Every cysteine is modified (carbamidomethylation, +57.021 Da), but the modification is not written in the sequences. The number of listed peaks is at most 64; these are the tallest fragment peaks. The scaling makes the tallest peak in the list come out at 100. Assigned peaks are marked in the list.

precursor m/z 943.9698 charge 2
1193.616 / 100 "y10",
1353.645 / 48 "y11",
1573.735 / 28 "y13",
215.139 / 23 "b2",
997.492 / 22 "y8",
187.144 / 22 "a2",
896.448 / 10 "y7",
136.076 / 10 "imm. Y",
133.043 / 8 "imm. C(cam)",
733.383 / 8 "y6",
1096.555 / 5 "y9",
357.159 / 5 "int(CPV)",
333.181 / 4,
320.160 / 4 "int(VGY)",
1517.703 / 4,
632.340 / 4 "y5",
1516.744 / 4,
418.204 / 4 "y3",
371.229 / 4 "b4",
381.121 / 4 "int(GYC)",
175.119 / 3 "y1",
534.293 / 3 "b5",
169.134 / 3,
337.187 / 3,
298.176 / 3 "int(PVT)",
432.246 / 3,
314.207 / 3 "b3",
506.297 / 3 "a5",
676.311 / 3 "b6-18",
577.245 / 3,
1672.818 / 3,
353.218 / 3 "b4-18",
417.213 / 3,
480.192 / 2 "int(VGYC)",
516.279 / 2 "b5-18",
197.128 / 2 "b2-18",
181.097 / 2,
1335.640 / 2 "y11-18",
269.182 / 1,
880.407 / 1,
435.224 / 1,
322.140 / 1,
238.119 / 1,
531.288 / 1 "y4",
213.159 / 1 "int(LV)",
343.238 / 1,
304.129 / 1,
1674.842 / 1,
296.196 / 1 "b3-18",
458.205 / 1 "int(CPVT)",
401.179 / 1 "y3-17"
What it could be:
1. TLVGYCPVTYTTLNER (prob. 99%)
Monoisotopic mass: 1885.9244 Da
Bonds covered: 13 of 15
Source protein: Vitellogenin (NEMVEDRAFT_v1g205229, A7S177)
Protein positions: 230-245
Species: Nematostella vectensis
Precursor neutral mass: 1885.925 Da

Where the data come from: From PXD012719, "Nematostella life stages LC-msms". Species sampled: Nematostella vectensis. The peptides result from digestion with trypsin. Instrument = Q Exactive. Processing: isotope clusters collapsed and converted to charge 1; other peaks left as measured.